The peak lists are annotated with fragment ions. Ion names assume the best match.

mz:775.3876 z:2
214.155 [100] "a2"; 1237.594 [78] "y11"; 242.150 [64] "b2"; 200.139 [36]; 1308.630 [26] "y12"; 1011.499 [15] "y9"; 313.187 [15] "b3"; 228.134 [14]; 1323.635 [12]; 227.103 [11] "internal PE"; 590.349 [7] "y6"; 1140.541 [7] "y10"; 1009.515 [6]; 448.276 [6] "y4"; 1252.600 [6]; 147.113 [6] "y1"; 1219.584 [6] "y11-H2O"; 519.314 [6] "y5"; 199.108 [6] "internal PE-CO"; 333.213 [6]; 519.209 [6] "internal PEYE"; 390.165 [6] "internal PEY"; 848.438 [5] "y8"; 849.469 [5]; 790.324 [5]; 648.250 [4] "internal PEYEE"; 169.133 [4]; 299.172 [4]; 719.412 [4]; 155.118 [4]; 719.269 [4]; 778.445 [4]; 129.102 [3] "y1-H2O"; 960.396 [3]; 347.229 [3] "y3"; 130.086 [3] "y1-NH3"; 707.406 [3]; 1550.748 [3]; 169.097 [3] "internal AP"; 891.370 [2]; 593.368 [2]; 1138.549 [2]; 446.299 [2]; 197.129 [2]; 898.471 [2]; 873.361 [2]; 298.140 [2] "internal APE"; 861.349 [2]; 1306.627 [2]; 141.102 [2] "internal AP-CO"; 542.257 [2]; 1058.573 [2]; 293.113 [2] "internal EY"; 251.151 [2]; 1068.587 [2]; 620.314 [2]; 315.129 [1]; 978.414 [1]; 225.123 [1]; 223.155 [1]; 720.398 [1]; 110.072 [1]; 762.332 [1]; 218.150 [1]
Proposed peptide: (+57.02)-ALAPEYEEAATSLK [0.70]
Observed mass: 1548.761 Da

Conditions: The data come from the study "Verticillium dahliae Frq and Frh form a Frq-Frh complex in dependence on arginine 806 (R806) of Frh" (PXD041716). Sample origin: Verticillium dahliae JR2. Sample conditions: strain: JR2; material: mycelium; medium: simulated xylem medium; time: 2 days; extract: GFP pull-down eluate. Digestion of the proteins employed trypsin. Spectra from Q Exactive HF. The peak lists were processed by MaxQuant, which moves fragments of known charge to their 1+ m/z.